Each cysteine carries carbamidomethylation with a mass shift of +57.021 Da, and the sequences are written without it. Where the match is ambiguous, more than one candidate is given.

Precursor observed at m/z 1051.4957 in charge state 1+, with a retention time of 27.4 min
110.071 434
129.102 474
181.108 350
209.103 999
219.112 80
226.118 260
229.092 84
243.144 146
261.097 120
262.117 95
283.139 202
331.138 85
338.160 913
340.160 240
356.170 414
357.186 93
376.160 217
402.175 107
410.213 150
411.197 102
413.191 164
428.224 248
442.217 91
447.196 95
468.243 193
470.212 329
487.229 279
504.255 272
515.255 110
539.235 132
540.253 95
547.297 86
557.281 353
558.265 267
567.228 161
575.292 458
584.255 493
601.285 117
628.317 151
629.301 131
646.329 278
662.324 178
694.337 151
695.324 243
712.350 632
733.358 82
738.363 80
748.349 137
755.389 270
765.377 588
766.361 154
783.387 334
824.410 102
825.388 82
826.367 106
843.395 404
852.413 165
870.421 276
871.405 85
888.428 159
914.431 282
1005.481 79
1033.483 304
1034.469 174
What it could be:
#1 HAFGGNKASY [almost certain, 99%]
Calculated mass: 1050.4883 Da | Precursor error: +0.1 ppm | Explained intensity: 56% | Bond coverage: 9 of 9 | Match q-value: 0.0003 | Source protein: ATP-dependent RNA helicase DHX8 (DHX8, Q14562) | Position in protein: 541-550 | Order taken from the database: none
Peak assignments:
110.071 → imm H
181.108 → a2
209.103 → b2
219.112 → internal AF
229.092 → internal GGN
243.144 → internal NK
262.117 → internal FGG
356.170 → b3
357.186 → internal GGNK
376.160 → internal FGGN
413.191 → b4
442.217 → a5
468.243 → y4
470.212 → b5
567.228 → b6-NH3
584.255 → b6
694.337 → b7-H2O
695.324 → b7-NH3
712.350 → b7
755.389 → a8
765.377 → b8-H2O
766.361 → b8-NH3
783.387 → b8
825.388 → y8-H2O
826.367 → y8-NH3
843.395 → y8
852.413 → b9-H2O
870.421 → b9
914.431 → y9
1033.483 → p-H2O
1034.469 → p-NH3

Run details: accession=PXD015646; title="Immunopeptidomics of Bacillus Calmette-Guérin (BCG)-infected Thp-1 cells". The sample: organism: Homo sapiens infected with Mycobacterium bovis BCG; strain: THP-1; material: macrophage-like cells (PMA-differentiated); treatment: infection with BCG-GFP; extract: HLA class I-bound peptides (W6/32 immunoprecipitation); fraction: pooled odd HPLC fractions. No protease digestion was performed before the peptides were measured. Run on Orbitrap Fusion Lumos.